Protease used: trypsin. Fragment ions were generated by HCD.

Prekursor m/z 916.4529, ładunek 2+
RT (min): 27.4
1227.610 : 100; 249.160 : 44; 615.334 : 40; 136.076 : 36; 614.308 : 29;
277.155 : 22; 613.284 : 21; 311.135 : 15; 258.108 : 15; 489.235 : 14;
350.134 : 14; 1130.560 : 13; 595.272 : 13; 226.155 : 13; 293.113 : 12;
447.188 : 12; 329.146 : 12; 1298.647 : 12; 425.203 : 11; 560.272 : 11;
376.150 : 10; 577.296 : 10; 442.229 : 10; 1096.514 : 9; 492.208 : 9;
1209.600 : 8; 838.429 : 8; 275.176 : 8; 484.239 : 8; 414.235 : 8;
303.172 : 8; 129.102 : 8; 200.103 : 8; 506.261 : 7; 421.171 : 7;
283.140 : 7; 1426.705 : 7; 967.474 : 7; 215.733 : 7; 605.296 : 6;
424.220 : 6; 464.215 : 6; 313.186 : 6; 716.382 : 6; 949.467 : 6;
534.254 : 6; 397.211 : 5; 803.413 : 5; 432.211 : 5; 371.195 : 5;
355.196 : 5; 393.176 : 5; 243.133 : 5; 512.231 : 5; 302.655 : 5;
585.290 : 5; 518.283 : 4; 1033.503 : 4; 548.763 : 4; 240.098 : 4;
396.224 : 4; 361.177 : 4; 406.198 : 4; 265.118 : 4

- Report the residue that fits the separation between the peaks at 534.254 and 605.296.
  Delta = 71.042; match: alanine (A) (residue mass 71.037).

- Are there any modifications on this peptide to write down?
  No.

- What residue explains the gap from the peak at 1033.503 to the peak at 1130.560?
  The step is 97.057; proline (P) has residue mass 97.053 and matches it.

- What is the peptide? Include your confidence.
  LYEGAAPPTESTPKEEL, 0.99

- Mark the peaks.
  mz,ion
136.076,Y immonium
200.103,internal GAA
226.155,internal PK
240.098,internal EGA-18
243.133,y2-18
249.160,a2
258.108,internal EGA
265.118,internal YE-28
277.155,b2
293.113,internal YE
329.146,internal EGAA
350.134,internal YEG
355.196,internal PKE
406.198,b3
414.235,internal STPK
421.171,internal YEGA
425.203,internal PPTE
484.239,internal PKEE
506.261,a5
512.231,internal PPTES
518.283,y4
534.254,b5
577.296,a6
605.296,b6
613.284,internal PPTEST
614.308,y11(2+)
615.334,y5
716.382,y6
803.413,y7
1033.503,y9
1130.560,y10
1209.600,y11-18
1227.610,y11
1298.647,y12
1426.705,y14

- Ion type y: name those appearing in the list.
  y4, y5, y6, y7, y9, y10, y11, y12 and y14.

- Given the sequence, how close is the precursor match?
  Error +1.4 ppm vs. calculated m/z 916.4516.

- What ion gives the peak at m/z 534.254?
  The ion at m/z 534.254 is b5, corresponding to the first 5 residues (LYEGA), charge 1+.

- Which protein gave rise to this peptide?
  Endoplasmic reticulum chaperone BiP (GRP78, Q24895), residues 633 to 649 (other genes whose proteins hold it: 1).